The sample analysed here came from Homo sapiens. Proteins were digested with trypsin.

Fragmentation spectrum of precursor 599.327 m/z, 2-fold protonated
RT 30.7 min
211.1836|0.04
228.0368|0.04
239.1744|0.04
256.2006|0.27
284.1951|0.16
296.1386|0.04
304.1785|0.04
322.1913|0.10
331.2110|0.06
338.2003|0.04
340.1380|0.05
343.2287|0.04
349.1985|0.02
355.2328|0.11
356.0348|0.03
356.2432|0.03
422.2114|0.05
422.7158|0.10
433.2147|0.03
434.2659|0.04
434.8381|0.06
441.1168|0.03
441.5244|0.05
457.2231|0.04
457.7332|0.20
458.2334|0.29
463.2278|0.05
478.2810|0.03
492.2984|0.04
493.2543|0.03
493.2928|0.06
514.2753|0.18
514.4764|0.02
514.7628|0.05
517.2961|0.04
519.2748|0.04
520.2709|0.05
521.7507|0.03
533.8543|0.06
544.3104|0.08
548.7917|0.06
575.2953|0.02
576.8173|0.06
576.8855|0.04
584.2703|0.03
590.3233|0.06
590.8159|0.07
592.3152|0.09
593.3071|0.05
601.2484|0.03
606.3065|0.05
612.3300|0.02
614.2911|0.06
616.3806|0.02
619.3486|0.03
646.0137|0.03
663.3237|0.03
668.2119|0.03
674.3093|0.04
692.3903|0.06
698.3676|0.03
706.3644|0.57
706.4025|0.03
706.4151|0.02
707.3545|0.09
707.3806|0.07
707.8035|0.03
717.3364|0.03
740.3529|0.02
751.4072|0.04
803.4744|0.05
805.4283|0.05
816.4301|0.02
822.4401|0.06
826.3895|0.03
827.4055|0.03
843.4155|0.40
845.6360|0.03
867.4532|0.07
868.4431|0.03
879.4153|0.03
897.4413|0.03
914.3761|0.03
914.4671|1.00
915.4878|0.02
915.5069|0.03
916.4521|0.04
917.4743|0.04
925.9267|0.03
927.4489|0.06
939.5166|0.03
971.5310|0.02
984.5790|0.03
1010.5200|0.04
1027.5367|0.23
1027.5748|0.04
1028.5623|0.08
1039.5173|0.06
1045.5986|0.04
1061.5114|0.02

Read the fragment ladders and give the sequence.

At charge 2+, a precursor m/z of 599.327 gives a neutral mass of 1196.639 Da.

Reading the y ions from the C-terminus, with water plus a proton (19.018) as the start:
y(n) 331.2110: +312.1932 = a gap consistent with R + R
y(n) 478.2810: +147.0700 = F
y(n) 592.3152: +114.0342 = N
y(n) 706.3644: +114.0492 = N
y(n) 843.4155: +137.0511 = H
y(n) 914.4671: +71.0516 = A
y(n) 1027.5367: +113.0696 = L/I
The whole peptide (MH+) lies 170.11 above the last y ion, matching L/I with the terminal +57.02

b ions read from the N-terminal end; the starting point is a proton (1.007):
b(n) 284.1951: +283.1878 = a gap that this step does not resolve
b(n) 355.2328: +71.0377 = A
b(n) 492.2984: +137.0656 = H
b(n) 867.4532: +375.1548 = a gap that this step does not resolve
Difference between MH+ less water and the last b ion: 312.18 = a gap consistent with R + R

Putting the steps together: [Carbamidomethyl]-LLAHNNF(312.1932 Da). This is not a full sequence. Each L may be isoleucine.

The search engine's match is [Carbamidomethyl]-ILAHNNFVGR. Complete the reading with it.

Gap 312.1932 -> VGR (312.191)
The peptide's calculated mass is 1196.641 Da.

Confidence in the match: strong, 85%
Ion assignments:
m/z 256.2006: a2
m/z 284.1951: b2
m/z 331.2110: y3
m/z 355.2328: b3
m/z 422.2114: y7++
m/z 457.7332: y8++
m/z 478.2810: y4
m/z 492.2984: b4
m/z 514.2753: y9++
m/z 575.2953: y5-NH3
m/z 590.3233: precursor-H2O++
m/z 590.8159: precursor-NH3++
m/z 592.3152: y5
m/z 706.3644: y6
m/z 826.3895: y7-NH3
m/z 843.4155: y7
m/z 867.4532: b7
m/z 897.4413: y8-NH3
m/z 914.4671: y8
m/z 1010.5200: y9-NH3
m/z 1027.5367: y9